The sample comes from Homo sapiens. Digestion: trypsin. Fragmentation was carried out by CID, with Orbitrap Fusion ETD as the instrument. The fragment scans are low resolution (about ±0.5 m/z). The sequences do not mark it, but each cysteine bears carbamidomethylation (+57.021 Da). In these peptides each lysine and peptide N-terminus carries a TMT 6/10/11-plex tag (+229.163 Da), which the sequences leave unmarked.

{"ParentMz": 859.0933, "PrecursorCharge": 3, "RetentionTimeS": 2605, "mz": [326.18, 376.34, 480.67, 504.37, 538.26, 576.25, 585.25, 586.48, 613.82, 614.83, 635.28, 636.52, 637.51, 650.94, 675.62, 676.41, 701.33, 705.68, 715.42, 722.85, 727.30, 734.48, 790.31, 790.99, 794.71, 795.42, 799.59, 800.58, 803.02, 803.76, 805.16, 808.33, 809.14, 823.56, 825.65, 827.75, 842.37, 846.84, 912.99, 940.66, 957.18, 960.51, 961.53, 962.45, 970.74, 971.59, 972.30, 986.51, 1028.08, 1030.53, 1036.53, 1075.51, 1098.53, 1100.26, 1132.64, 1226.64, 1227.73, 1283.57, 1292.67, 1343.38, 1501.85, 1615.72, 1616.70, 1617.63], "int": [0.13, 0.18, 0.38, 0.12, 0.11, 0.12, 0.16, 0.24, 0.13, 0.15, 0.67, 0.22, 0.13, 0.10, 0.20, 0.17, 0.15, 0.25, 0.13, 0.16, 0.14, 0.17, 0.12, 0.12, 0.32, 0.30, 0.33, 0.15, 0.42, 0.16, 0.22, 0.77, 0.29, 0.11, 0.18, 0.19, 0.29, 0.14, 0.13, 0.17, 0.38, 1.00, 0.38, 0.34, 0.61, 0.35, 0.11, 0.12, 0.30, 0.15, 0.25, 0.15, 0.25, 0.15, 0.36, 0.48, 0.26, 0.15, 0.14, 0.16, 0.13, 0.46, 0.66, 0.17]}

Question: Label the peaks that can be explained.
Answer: 376.34 y1; 480.67 y6^2; 504.37 y2; 538.26 y7^2; 586.48 b4; 613.82 b9^2; 635.28 y3; 675.62 y10^2; 722.85 b11^2; 734.48 y4; 799.59 b13-H2O^2; 803.76 y12^2; 808.33 b13^2; 842.37 b6; 960.51 y6; 961.53 y6 M+1; 970.74 b16^2 or b7; 986.51 y15-H2O^2; 1036.53 b17^2; 1075.51 y7; 1098.53 b8; 1132.64 y8; 1226.64 b9; 1227.73 b9 M+1; 1283.57 b10; 1292.67 y9; 1615.72 b13

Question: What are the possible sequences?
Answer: GVAEQQQQQGCGDPEVMQK
Confidence in the match: confident, 99%